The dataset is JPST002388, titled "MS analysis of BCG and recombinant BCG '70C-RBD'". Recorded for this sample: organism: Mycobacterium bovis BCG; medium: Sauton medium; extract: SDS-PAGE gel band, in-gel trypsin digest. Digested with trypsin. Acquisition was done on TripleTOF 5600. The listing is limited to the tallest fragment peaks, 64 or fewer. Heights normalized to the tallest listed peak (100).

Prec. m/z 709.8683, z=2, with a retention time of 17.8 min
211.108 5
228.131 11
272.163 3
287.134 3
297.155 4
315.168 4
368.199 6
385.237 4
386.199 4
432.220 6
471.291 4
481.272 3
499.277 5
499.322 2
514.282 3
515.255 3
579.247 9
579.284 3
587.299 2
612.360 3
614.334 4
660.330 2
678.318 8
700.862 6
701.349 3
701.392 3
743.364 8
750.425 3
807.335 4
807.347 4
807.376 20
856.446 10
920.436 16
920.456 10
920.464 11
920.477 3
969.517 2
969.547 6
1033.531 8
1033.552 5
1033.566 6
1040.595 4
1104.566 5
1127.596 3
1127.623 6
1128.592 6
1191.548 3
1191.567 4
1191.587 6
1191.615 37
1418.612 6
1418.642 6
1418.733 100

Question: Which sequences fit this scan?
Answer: VQSALLEVM(ox)QER (confident, 99%)

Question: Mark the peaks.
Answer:
y10: 1191.615
y6: 807.376
b2: 228.131
y7-CH4SO: 856.446
y7: 920.456
y4: 579.247
y6-CH4SO: 743.364
y8: 1033.531
y5: 678.318
precursor-H2O^2: 700.862
b4-H2O: 368.199
y3: 432.220
y9: 1104.566
b2-NH3: 211.108
b5: 499.277
a5: 471.291
b4: 386.199
b3-H2O: 297.155
b3: 315.168
y4-CH4SO: 515.255
b6: 612.360
y10-CH4SO: 1127.596
b5-H2O: 481.272
y2-NH3: 287.134
precursor-NH3^2: 701.349
y10-H2O^2: 587.299
b9-H2O: 969.517
y11^2: 660.330

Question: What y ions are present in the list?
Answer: y3, y4, y5, y6, y7, y8, y9, y10 and y11.